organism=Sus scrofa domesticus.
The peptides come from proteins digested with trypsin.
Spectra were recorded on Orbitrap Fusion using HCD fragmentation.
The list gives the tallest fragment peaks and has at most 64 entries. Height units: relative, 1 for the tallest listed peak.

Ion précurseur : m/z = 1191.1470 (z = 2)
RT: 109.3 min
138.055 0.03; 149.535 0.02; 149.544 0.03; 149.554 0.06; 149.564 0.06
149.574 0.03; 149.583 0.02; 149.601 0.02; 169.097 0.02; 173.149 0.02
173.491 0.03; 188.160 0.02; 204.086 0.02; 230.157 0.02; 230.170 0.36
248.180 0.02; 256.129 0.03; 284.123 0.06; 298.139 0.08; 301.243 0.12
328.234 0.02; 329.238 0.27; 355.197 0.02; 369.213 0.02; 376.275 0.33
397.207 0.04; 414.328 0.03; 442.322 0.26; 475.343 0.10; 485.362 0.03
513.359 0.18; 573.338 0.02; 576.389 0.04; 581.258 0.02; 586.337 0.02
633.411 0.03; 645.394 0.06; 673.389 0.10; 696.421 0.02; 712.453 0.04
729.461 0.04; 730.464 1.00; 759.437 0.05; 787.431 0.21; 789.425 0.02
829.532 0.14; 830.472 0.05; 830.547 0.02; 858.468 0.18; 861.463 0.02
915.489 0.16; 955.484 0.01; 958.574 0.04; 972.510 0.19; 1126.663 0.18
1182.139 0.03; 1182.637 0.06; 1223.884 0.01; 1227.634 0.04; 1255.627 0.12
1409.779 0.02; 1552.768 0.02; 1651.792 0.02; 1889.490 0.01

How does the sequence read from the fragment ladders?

The precursor m/z of 1191.1470 at charge 2+ translates to a neutral mass of 2380.279 Da.

From a start of water plus a proton (19.018), the y ions read from the C-terminal end:
y1 376.275: +357.257 = K(+229.16)
y2 475.343: +99.068 = V
y3 576.389: +101.046 = T
y4 633.411: +57.022 = G
y5 730.464: +97.053 = P
y6 829.532: +99.068 = V
y7 958.574: +129.042 = E
y9 1126.663: +168.089 = a gap that could be A + P
y? 1409.779: +283.116 = a gap that could be P + W
Intact peptide (MH+) less the final y ion: 971.51 = a gap of unknown composition

b series (read from the N-terminus; start 1.007, a proton):
b1 329.238: +328.231 = V with the terminal +229.16
b2 442.322: +113.084 = L/I
b3 513.359: +71.037 = A
b4 673.389: +160.030 = C(+57.02)
b5 787.431: +114.042 = N
b6 858.468: +71.037 = A
b7 915.489: +57.021 = G
b8 972.510: +57.021 = G
b? 1255.627: +283.117 = a gap that could be P + W
b? 1552.768: +297.141 = a gap of unknown composition

Partial sequence: [+229.1629]-VLAC[+57.0215]NAGG{283.117}{168.089}EVPGTVK[+229.1629]. L stands for leucine or isoleucine, which have the same mass.

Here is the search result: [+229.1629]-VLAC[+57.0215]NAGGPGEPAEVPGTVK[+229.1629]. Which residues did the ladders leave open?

The gap of 283.117 is PGE, calculated 283.117.
The gap of 168.089 is PA, calculated 168.090.
The whole peptide comes to 2380.283 Da, against 2380.279 measured.

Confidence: 0.99
Assignments: 376.275: y1, 475.343: y2, 576.389: y3, 633.411: y4, 730.464: y5, 829.532: y6, 958.574: y7, 1126.663: y9, 1409.779: y12, 329.238: b1, 442.322: b2, 513.359: b3, 673.389: b4, 787.431: b5, 858.468: b6, 915.489: b7, 972.510: b8, 1255.627: b11, 1552.768: b14, 712.453: y5-H2O, 789.425: y15-NH3^2, 955.484: b8-NH3, 301.243: a1, 414.328: a2, 485.362: a3, 645.394: a4, 759.437: a5, 830.472: a6, 1227.634: a11, 1182.139: prec-H2O^2, 1182.637: prec-NH3^2, 169.097: PA internal, 256.129: PGT internal, 284.123: PGE internal, 298.139: EPA internal, 355.197: VPGT internal, 397.207: PAEV internal, 581.258: PGEPAE internal, 230.170: whole tag